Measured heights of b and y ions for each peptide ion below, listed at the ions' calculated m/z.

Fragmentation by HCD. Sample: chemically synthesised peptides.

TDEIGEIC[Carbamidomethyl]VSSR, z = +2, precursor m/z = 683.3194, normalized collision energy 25
```text
175.12 2 (y1)
217.08 23 (b2)
262.15 3 (y2)
346.12 58 (b3)
349.18 15 (y3)
448.25 5 (y4)
459.21 12 (b4)
510.76 4 (y9²⁺)
516.23 2 (b5)
575.28 4 (y10²⁺)
608.28 29 (y5)
645.27 8 (b6)
721.37 23 (y6)
758.36 4 (b7)
850.41 13 (y7)
907.43 100 (y8)
1020.51 23 (y9)
1149.56 7 (y10)
```

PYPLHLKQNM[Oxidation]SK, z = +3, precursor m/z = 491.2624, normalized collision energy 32
```text
147.11 6 (y1)
261.12 26 (b2)
304.66 5 (b5²⁺)
358.18 2 (b3)
376.19 2 (y6²⁺)
381.18 3 (y3)
432.73 3 (y7²⁺)
471.26 3 (b4)
495.22 6 (y4)
501.26 50 (y8²⁺)
557.81 13 (y9²⁺)
606.33 100 (y10²⁺)
608.32 3 (b5)
623.28 11 (y5)
687.86 24 (y11²⁺)
751.38 21 (y6)
864.46 17 (y7)
1001.52 9 (y8)
1114.60 2 (y9)
```

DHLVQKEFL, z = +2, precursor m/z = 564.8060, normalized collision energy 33
```text
132.10 36 (y1)
253.09 100 (b2)
279.17 54 (y2)
366.18 59 (b3)
408.21 14 (y3)
425.72 16 (b7²⁺)
465.25 39 (b4)
499.26 12 (b8²⁺)
507.29 18 (y8²⁺)
536.31 39 (y4)
593.30 30 (b5)
664.37 16 (y5)
721.40 10 (b6)
763.43 28 (y6)
850.44 15 (b7)
876.52 31 (y7)
```

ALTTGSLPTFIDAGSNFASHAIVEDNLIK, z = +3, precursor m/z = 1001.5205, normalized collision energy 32
```text
147.11 15 (y1)
185.13 23 (b2)
244.17 3 (y4²⁺)
260.20 10 (y2)
286.18 12 (b3)
373.28 6 (y3)
487.32 24 (y4)
531.28 9 (b6)
576.32 3 (y10²⁺)
602.35 14 (y5)
644.36 7 (b7)
728.89 3 (y13²⁺)
731.39 19 (y6)
829.43 3 (y15²⁺)
830.46 22 (y7)
857.94 8 (y16²⁺)
893.46 15 (y17²⁺)
943.55 12 (y8)
950.97 22 (y18²⁺)
1007.52 14 (y19²⁺)
1014.58 16 (y9)
1081.05 10 (y20²⁺)
1131.57 10 (y21²⁺)
1136.58 6 (b23²⁺)
1151.64 12 (y10)
1180.10 100 (y22²⁺)
1236.64 9 (y23²⁺)
1238.67 20 (y11)
1308.67 6 (y25²⁺)
1309.71 16 (y12)
1409.72 7 (y27²⁺)
1456.78 7 (y13)
1657.85 8 (y15)
1714.88 13 (y16)
1785.91 8 (y17)
1900.94 9 (y18)
```

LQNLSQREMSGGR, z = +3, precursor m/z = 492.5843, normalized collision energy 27
```text
242.15 12 (b2)
356.19 3 (b3)
376.19 2 (y4)
396.69 1 (y7²⁺)
504.24 17 (y9²⁺)
507.23 1 (y5)
560.78 11 (y10²⁺)
617.80 100 (y11²⁺)
681.83 21 (y12²⁺)
```